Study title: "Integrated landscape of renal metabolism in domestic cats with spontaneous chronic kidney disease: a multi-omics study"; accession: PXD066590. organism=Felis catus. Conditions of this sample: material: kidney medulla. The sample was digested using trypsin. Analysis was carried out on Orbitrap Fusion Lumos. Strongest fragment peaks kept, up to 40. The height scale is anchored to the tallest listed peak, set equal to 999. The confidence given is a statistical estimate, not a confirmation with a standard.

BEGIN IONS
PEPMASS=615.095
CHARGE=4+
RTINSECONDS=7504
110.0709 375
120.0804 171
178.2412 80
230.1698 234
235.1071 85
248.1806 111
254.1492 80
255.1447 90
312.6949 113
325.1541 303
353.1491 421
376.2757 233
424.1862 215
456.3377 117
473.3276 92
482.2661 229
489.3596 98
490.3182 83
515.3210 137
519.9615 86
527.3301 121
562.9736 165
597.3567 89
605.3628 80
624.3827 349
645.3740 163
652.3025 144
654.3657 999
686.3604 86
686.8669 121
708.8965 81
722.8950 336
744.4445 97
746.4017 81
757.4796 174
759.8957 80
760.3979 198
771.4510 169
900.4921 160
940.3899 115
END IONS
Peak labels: y5 at 527.3301, y6 at 624.3827, y6++ at 312.6949, y7 at 771.4510, y8 at 900.4921, b5++ at 515.3210, b7++ at 654.3657, b8++ at 722.8950, b8+++ at 482.2661, b9+++ at 519.9615, b10+++ at 562.9736, y2-NH3 at 255.1447, internal-PGV at 254.1492, immonium H at 110.0709, immonium F at 120.0804, whole tag at 230.1698
Potential peptides:
#1 [+229.1629]-LDVDK[+229.1629]YDHLEFPGVVPR, probability 90%
Modified residues: a TMT 6/10/11-plex tag on the N-terminus and a TMT 6/10/11-plex tag on K5 | Calculated mass: 2456.3469 Da | Intensity explained: 53% | Species: Felis catus | Order not shown by the fragments: L1-K5, Y6-D7, G13-R17